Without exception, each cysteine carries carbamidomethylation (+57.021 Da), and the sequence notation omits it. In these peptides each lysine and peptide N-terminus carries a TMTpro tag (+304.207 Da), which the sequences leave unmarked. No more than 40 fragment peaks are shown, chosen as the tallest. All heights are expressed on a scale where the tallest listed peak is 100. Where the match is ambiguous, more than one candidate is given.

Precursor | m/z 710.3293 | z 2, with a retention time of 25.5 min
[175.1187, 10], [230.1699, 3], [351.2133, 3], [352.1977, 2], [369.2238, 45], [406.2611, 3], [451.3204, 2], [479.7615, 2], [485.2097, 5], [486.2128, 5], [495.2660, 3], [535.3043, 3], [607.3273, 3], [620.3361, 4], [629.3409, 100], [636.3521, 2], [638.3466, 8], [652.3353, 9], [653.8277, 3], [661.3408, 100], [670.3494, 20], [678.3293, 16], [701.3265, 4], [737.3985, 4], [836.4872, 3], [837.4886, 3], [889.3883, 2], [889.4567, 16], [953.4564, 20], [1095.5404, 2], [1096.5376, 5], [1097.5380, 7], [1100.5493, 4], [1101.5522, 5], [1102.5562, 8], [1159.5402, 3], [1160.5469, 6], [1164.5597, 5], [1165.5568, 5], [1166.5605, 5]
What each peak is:
175.1187: y1
351.2133: y3-H2O
352.1977: y3-NH3
369.2238: y3
406.2611: b1
535.3043: b2
636.3521: b3
661.3408: prec-H3PO4^2
678.3293: prec-CH4SO^2
701.3265: prec-H2O^2
737.3985: b4
953.4564: b6-H3PO4
Ranking:
1) TETTM(ox)S(ph)PPR: confident
PTMs: oxidation on M5 and phosphorylation on S6 | Matched intensity: 46% | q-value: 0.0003 | Protein match: Zinc finger protein 646 (ZNF646, O15015) | Protein's organism: Homo sapiens | Neutral mass: 1418.644 Da | Residues the ladder does not order: M5-S6

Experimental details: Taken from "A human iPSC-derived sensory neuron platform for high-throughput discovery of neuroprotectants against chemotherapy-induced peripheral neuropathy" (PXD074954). The sample analysed here came from Homo sapiens. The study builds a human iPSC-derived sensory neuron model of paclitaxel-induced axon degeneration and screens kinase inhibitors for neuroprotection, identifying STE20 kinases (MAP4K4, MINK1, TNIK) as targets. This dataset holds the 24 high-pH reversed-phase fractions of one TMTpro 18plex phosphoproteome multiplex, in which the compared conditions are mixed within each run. Experimental condition: run type: fraction series; extract: Fe-NTA phosphopeptide enrichment; fraction: 7. Enzyme used for proteolysis: trypsin. Peptides were fragmented with HCD and the spectra were recorded on Orbitrap Ascend.